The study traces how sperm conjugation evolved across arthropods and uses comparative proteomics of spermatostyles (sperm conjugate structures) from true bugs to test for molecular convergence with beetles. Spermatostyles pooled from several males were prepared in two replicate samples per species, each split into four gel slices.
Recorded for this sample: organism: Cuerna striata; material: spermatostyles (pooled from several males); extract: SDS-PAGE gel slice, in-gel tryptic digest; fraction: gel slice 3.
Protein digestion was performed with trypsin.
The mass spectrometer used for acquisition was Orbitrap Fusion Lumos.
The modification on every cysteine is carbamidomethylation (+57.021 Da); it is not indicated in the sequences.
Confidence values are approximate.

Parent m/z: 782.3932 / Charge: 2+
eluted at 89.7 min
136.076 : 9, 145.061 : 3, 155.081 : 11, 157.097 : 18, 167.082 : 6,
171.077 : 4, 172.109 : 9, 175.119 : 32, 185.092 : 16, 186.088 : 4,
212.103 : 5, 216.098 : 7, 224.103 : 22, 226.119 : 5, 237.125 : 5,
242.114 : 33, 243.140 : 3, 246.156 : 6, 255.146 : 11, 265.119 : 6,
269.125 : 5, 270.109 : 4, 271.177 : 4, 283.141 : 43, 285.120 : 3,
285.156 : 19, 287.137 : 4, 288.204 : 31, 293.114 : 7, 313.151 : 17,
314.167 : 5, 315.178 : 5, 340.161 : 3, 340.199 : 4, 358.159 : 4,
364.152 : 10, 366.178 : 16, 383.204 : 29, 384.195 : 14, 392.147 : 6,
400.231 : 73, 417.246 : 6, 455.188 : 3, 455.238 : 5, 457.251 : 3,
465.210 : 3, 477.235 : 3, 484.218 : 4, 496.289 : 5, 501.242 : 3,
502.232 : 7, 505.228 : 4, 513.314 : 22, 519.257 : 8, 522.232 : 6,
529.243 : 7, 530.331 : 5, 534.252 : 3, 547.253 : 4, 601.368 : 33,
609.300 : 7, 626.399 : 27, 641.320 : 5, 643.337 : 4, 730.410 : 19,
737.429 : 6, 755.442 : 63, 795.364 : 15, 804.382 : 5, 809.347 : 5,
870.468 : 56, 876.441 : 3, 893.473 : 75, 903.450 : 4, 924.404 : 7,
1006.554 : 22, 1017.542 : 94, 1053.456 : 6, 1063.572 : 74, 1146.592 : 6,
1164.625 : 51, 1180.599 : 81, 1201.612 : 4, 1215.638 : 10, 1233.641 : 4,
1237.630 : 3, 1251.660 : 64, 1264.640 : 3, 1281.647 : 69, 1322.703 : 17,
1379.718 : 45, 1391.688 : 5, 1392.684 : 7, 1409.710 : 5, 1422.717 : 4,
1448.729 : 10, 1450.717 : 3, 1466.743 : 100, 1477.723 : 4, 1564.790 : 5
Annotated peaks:
136.076 → imm(Y)
155.081 → b2
175.119 → y1
186.088 → internal GQ
226.119 → internal PGA
237.125 → internal TY-CO
246.156 → y2
255.146 → a3
265.119 → internal TY
269.125 → internal GQT-H2O
283.141 → b3
287.137 → internal GQT
358.159 → internal DEL
366.178 → b4-H2O
383.204 → y4-NH3
392.147 → internal FDE
400.231 → y4
496.289 → y5-NH3
505.228 → internal FDEL
513.314 → y5
519.257 → a5
529.243 → b5-H2O
547.253 → b5
626.399 → y6
737.429 → y7-H2O
755.442 → y7
809.347 → b7
870.468 → y8
1017.542 → y9
1180.599 → y10
1281.647 → y11
1391.688 → y12-H2O
1392.684 → y12-NH3
1409.710 → y12
1448.729 → y13-H2O
ID: PGQTYFDELLPGAR
Certainty: very strong
Modified residues: none
Share of listed intensity explained: 45%
Bond coverage: 11 of 13
Residues the ladder does not order: P1-G2, P11-G12